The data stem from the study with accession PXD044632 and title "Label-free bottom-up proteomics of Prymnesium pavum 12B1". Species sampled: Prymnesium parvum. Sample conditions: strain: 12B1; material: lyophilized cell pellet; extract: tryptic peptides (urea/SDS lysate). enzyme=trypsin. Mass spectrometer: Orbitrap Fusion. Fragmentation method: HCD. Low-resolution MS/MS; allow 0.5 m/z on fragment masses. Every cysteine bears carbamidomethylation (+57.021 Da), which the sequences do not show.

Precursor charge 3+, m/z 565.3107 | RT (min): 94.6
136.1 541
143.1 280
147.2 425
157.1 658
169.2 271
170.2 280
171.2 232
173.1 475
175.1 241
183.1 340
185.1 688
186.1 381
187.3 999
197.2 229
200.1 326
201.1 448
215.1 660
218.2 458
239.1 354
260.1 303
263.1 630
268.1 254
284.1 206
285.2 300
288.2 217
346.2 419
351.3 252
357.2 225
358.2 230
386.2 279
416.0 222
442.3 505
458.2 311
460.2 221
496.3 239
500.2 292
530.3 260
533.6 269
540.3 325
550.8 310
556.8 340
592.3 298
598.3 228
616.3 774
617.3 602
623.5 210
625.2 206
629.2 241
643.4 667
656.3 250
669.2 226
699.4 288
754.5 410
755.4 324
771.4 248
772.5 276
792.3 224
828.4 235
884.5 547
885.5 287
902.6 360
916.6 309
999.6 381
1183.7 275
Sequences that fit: {"THFETPPIQALLGAAK": 0.90, "QLRAEVLLAGDYAFK": 0.05}
Another sequence also explains some of the peaks.
Modifications: none
Chemical formula: C78H124N20O22
Mass error: -5.7 ppm
Backbone bonds with an ion: 10 of 15
Stretches of unproven order: T1-H2, E4-T5, A10-L12, G13-A14
Matched peaks for the leading candidate:
136.1 541 none
143.1 280 none
147.2 425 y1
157.1 658 none
169.2 271 none
170.2 280 none
171.2 232 none
173.1 475 none
175.1 241 none
183.1 340 none
185.1 688 none
186.1 381 none
187.3 999 none
197.2 229 none
200.1 326 none
201.1 448 none
215.1 660 none
218.2 458 y2
239.1 354 b2
260.1 303 none
263.1 630 none
268.1 254 none
284.1 206 none
285.2 300 none
288.2 217 none
346.2 419 y4
351.3 252 none
357.2 225 b6++
358.2 230 a3
386.2 279 b3
416.0 222 none
442.3 505 none
458.2 311 none
460.2 221 none
496.3 239 none
500.2 292 none
530.3 260 none
533.6 269 none
540.3 325 none
550.8 310 none
556.8 340 none
592.3 298 none
598.3 228 b5-H2O
616.3 774 b5
617.3 602 none
623.5 210 none
625.2 206 none
629.2 241 none
643.4 667 y7
656.3 250 none
669.2 226 none
699.4 288 none
754.5 410 none
755.4 324 none
771.4 248 y8
772.5 276 none
792.3 224 b7-H2O
828.4 235 none
884.5 547 y9
885.5 287 y9 13C
902.6 360 none
916.6 309 none
999.6 381 none
1183.7 275 none